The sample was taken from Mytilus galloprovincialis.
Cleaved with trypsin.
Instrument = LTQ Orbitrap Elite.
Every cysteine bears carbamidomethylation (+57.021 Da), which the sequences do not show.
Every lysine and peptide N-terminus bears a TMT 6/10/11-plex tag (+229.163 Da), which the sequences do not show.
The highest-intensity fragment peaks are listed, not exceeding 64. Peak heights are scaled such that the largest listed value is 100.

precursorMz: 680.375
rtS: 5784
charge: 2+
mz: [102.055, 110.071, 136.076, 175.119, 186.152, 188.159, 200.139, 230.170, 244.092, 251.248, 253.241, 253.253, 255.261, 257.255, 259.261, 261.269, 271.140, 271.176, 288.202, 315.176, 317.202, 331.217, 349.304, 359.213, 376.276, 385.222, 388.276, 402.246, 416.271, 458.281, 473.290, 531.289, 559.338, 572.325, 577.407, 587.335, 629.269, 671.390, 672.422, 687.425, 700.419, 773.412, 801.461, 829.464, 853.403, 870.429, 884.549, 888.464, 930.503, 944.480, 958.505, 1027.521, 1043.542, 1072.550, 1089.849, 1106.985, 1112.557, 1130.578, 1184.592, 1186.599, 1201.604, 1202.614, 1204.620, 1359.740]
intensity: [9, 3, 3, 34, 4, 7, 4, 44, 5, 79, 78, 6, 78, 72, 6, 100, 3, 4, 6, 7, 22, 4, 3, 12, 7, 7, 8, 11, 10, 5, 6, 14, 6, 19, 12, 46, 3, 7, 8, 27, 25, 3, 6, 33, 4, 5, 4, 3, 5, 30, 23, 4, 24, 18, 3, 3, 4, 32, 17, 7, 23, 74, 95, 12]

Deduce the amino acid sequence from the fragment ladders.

The precursor's neutral mass is 1358.735 Da, given m/z 680.375 and charge 2+.

y series, read from the C-terminus, starting from water plus a proton (19.018):
y1 175.119: +156.101 = R
y2 288.202: +113.083 = L/I
y3 402.246: +114.044 = N
y4 531.289: +129.043 = E
y6 773.412: +242.123 = a gap that fits E + L/I (order open)
y8 944.480: +171.068 = a gap that fits G + N (order open)
y9 1043.542: +99.062 = V
Step from the final y ion to the whole peptide (MH+): 316.20 = S with the terminal +229.16

b series, N-terminal residue first, counted from a proton (1.007):
b1 317.202: +316.195 = S with the terminal +229.16
b2 416.271: +99.069 = V
b3 473.290: +57.019 = G
b4 587.335: +114.045 = N
b5 700.419: +113.084 = L/I
b6 829.464: +129.045 = E
b7 958.505: +129.041 = E
b8 1072.550: +114.045 = N
Step from the final b ion to the whole peptide (MH+ - H2O): 269.18 = a gap that fits L/I + R (order open)

The spectrum matches SVGNLEENLR, whose calculated mass is 1358.736 Da. The mass differences alone cannot distinguish L from I.

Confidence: 0.99
Matched peaks:
- b4, 587.335
- tag ion, 230.170
- y1, 175.119
- b6, 829.464
- y8, 944.480
- b5, 700.419
- y9, 1043.542
- b7, 958.505
- b1, 317.202
- b8, 1072.550
- y4, 531.289
- prec, 1359.740
- y3, 402.246
- b2, 416.271
- imm. E, 102.055
- a2, 388.276
- a5, 672.422
- y3-NH3, 385.222
- b3, 473.290
- a4, 559.338
- y2, 288.202
- y7-NH3, 870.429
- y2-NH3, 271.176
- y6, 773.412
- internal VGN, 271.140